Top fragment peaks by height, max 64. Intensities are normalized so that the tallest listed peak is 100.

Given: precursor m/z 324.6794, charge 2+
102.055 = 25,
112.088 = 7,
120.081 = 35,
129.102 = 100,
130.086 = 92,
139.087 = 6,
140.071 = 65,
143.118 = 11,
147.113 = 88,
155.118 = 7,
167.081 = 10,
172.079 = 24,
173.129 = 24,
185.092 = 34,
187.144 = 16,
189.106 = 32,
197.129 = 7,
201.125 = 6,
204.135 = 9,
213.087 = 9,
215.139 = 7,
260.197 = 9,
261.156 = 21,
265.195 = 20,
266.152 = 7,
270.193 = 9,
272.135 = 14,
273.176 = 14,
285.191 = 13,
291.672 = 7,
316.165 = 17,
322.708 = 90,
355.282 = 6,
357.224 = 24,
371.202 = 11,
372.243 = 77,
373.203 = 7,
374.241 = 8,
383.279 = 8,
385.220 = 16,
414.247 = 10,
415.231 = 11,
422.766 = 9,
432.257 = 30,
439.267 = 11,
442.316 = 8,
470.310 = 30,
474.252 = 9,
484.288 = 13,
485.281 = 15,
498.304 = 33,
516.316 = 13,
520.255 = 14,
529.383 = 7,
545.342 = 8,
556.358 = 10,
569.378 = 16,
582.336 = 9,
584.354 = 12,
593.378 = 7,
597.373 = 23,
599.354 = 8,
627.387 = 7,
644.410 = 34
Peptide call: KGMAGGK
Conf.: probable
Mods: none | Chemical formula: C26H49N9O8S | Monoisotopic mass: 647.3425 Da | Precursor mass error: +2.7 ppm | Matched intensity: 26% | Bonds covered: 4 of 6 | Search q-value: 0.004 | Organism: Mus musculus | Precursor neutral mass: 647.344 Da | Residues whose order the peaks leave open: G2-A4
Peak identities: 147.113 y1; 204.135 y2; 261.156 y3; 520.255 y6; 129.102 y1-H2O; 130.086 y1-NH3; 316.165 precursor-NH3 2+

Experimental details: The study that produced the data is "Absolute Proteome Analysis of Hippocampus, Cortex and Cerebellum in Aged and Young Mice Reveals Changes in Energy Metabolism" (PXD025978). The sample was prepared from Mus musculus. Recorded for this sample: strain: C57BL/10J; extract: SDS lysate, MED FASP LysC and trypsin digest. The protein sample was treated with trypsin for digestion. The spectra come from Q Exactive HF, and fragmentation was by HCD.